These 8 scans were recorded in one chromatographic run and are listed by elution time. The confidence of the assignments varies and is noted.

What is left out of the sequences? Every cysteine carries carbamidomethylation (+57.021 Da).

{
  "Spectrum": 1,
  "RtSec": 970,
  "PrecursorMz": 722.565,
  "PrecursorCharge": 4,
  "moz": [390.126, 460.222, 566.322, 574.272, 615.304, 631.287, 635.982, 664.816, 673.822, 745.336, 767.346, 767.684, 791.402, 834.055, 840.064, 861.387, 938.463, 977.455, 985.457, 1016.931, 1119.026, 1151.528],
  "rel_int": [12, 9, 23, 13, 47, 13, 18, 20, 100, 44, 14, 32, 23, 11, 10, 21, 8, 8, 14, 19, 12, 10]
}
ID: AHT(+79.97)PTPGIYM(+15.99)GRPTHSGGGGGGGGGGGGGGGGR
Chance of being right: 25%
Next best: AHTPT(+79.97)PGIYM(+15.99)GRPTHSGGGGGGGGGGGGGGGGR, 20%; AHTPTPGIYM(+15.99)GRPTHS(+79.97)GGGGGGGGGGGGGGGGR, 10%
The doubt is over which residue is modified.
Precursor neutral mass: 2886.231 Da
Identified fragments, assuming the first:
y(6): 460.222
y(8): 574.272
y(9): 631.287
y(11): 745.336
y(28)³⁺: 767.346
y(28)³⁺+i: 767.684
y(25)²⁺: 1016.931

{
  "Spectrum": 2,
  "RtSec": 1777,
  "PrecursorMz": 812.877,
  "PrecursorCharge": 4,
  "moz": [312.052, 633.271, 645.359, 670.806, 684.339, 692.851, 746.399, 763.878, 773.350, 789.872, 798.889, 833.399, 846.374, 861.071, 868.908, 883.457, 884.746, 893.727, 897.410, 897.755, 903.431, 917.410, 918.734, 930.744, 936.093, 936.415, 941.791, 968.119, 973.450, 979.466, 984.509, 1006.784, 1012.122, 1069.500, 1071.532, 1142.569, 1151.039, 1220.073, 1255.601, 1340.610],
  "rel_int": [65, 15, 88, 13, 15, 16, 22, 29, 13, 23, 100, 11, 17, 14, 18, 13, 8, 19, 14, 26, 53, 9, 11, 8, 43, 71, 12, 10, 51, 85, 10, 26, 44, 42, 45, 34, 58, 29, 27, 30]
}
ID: TIDLGAAAHYTGDKAS(+79.97)PDQNASTHTPQSSVK
Chance of being right: 90%
Next best: none close
Modified residues: phosphorylation on S16 | Monoisotopic mass: 3247.4783 Da | Protein: Clathrin interactor 1 (CLINT1, Q14677) | Precursor neutral mass: 3247.479 Da
Identified fragments:
y(6): 645.359
y(13)-NH3²⁺: 684.339
y(13)²⁺: 692.851
y(7): 746.399
y(15)-H2O²⁺: 789.872
y(15)²⁺: 798.889
y(16)-H3PO4²⁺: 833.399
y(17)-H3PO4²⁺: 868.908
y(8): 883.457
y(27)³⁺: 936.093
y(18)-NH3²⁺: 973.450
y(9): 984.509
y(29)³⁺: 1012.122
y(21)-H3PO4²⁺: 1069.500
y(10): 1071.532
y(11): 1142.569
y(22)-H3PO4²⁺: 1151.039

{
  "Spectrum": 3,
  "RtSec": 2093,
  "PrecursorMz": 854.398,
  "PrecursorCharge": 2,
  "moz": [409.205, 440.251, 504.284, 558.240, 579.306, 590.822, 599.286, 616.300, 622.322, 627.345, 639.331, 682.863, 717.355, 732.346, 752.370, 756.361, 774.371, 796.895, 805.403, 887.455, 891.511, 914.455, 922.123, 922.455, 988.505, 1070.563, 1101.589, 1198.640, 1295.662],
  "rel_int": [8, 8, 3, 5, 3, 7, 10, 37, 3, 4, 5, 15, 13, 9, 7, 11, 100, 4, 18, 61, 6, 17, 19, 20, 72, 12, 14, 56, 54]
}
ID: ASSPS(+79.97)PLTIGTPESQR
Chance of being right: 90%
Next best: ASS(+79.97)PSPLTIGTPESQR, 5%
The doubt is over which residue is modified.
Modified residues: phosphorylation on S5 | Monoisotopic mass: 1706.7876 Da | Protein: mRNA-decapping enzyme 1A (DCP1A, Q9NPI6) | Precursor neutral mass: 1706.781 Da
Identified fragments, assuming the first:
y(11)-H2O²⁺: 590.822
y(5): 616.300
b(7)-H3PO4: 622.322
y(13)-H3PO4²⁺: 682.863
y(6): 717.355
y(7)-H2O: 756.361
y(7): 774.371
parent-H3PO4²⁺: 805.403
y(8): 887.455
y(9): 988.505
y(10): 1101.589
y(11): 1198.640

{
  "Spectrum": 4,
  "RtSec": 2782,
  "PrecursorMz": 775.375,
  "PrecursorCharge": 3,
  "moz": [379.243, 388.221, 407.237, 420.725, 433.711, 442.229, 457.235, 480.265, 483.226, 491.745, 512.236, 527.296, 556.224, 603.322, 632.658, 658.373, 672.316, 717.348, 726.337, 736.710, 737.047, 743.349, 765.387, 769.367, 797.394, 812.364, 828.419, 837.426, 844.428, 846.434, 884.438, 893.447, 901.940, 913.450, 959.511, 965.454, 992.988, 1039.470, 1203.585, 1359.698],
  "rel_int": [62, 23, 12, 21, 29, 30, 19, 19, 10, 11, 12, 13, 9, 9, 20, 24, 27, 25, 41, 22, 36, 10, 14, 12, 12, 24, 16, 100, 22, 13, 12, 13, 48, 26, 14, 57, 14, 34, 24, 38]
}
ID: QLS(+79.97)LEGSGLGVEDLKDNTPSGK
Chance of being right: 90%
Next best: none close
Modified residues: phosphorylation on S3 | Monoisotopic mass: 2323.0945 Da | Protein: Synergin gamma (SYNRG, Q9UMZ2) | Precursor neutral mass: 2323.103 Da
Identified fragments:
y(4): 388.221
y(9)²⁺: 480.265
y(15)²⁺: 765.387
parent-H2O³⁺: 769.367
y(8)-H2O: 828.419
y(17)²⁺: 837.426
y(8): 846.434
y(18)²⁺: 901.940
y(9): 959.511
y(20)-H3PO4²⁺: 992.988
y(11): 1203.585
y(13): 1359.698

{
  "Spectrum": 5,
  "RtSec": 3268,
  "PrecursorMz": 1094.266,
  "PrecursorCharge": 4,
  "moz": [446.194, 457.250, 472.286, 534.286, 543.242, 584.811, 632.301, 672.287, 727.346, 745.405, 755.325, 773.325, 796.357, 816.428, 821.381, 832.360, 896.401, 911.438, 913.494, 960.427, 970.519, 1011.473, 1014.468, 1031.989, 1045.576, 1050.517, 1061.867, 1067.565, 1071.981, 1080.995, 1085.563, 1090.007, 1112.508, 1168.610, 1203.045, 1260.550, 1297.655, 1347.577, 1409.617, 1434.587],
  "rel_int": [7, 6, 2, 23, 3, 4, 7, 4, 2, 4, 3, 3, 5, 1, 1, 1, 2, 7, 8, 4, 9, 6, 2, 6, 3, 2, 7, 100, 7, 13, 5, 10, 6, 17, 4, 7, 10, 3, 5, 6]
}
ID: unassigned
Precursor neutral mass: 4373.035 Da

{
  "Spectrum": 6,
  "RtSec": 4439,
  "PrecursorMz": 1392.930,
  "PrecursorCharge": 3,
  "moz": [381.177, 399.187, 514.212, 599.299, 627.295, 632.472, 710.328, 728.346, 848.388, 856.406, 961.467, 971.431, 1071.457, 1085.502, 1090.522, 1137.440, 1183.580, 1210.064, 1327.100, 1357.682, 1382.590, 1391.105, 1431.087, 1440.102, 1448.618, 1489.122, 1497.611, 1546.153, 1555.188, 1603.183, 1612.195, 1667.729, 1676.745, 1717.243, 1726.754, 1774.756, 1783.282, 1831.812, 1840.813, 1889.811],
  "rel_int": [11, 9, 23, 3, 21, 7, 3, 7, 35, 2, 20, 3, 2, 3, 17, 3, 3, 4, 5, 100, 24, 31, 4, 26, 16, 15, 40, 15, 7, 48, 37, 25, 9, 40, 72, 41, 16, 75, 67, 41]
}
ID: DPSVDITQDLVDESEEERFDDMSS(+79.97)PGLELPSCELSR
Chance of being right: 65%
Next best: DPSVDITQDLVDESEEERFDDMS(+79.97)SPGLELPSCELSR, 15%; DPSVDITQDLVDES(+79.97)EEERFDDMSSPGLELPSCELSR, 10%
The doubt is over which residue is modified.
Protein: Serine/threonine-protein phosphatase 4 regulatory subunit 3A (PPP4R3A, Q6IN85) | Precursor neutral mass: 4175.768 Da
Identified fragments, assuming the first:
b(4)-H2O: 381.177
b(4): 399.187
b(5): 514.212
a(6): 599.299
b(6): 627.295
b(7)-H2O: 710.328
b(7): 728.346
y(7): 848.388
b(8): 856.406
y(8): 961.467
b(9): 971.431
y(9): 1090.522
b(11): 1183.580
y(12): 1357.682
y(24)-H3PO4²⁺: 1391.105
y(24)-H2O²⁺: 1431.087
y(24)²⁺: 1440.102
y(25)-H3PO4²⁺: 1448.618
y(25)²⁺: 1497.611
y(28)-H3PO4²⁺: 1612.195
y(30)-H3PO4²⁺: 1726.754
y(31)-H3PO4²⁺: 1783.282
y(32)-H3PO4²⁺: 1840.813
y(32)²⁺: 1889.811

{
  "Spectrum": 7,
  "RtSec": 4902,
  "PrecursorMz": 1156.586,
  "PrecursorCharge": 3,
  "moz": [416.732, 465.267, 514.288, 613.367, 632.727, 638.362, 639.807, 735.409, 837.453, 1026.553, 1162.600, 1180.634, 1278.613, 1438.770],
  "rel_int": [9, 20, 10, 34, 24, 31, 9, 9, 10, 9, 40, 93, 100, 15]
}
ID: ALRPEAPPPPPPAFSFQEFLPSLNSS(+79.97)PLDIR
Chance of being right: 60%
Next best: ALRPEAPPPPPPAFSFQEFLPSLNS(+79.97)SPLDIR, 15%; ALRPEAPPPPPPAFSFQEFLPS(+79.97)LNSSPLDIR, 10%
The doubt is over which residue is modified.
Protein: GEM-interacting protein (GMIP, Q9P107) | Precursor neutral mass: 3466.736 Da
Identified fragments, assuming the first:
b(8)²⁺: 416.732
b(9)²⁺: 465.267
y(5): 613.367
b(6): 638.362
y(11)²⁺: 639.807
b(7): 735.409
b(10): 1026.553
y(11)-H3PO4: 1180.634
y(11): 1278.613
b(14): 1438.770

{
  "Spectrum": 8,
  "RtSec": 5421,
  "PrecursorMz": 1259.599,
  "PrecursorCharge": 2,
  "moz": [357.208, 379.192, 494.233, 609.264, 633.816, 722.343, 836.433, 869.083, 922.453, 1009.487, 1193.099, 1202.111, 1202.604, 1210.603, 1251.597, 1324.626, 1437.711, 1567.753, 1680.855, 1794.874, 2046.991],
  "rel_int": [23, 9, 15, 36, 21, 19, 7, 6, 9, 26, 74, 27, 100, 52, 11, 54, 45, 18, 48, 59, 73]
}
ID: EKVS(+79.97)SIDLEIDSLSSLLDDMTK
Chance of being right: 80%
Next best: EKVSS(+79.97)IDLEIDSLSSLLDDMTK, 10%
The doubt is over which residue is modified.
Protein: Zyxin (ZYX, Q15942) | Precursor neutral mass: 2517.183 Da
Identified fragments, assuming the first:
b(3): 357.208
y(4): 494.233
y(5): 609.264
y(6): 722.343
y(8): 922.453
y(9): 1009.487
parent-H3PO4²⁺: 1210.603
y(12): 1324.626
y(13): 1437.711
y(16): 1794.874

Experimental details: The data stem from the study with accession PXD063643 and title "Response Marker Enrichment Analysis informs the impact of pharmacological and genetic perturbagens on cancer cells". The sample analysed here came from Homo sapiens. Sample details: strain: MV4-11; material: acute myeloid leukaemia cell line cells; health: acute myeloid leukaemia; treatment: cytarabine; dose: 2 µM; time: 2 h; extract: phosphopeptide enrichment (TiO2). Proteolytic enzyme: trypsin. For these measurements the instrument was Q Exactive.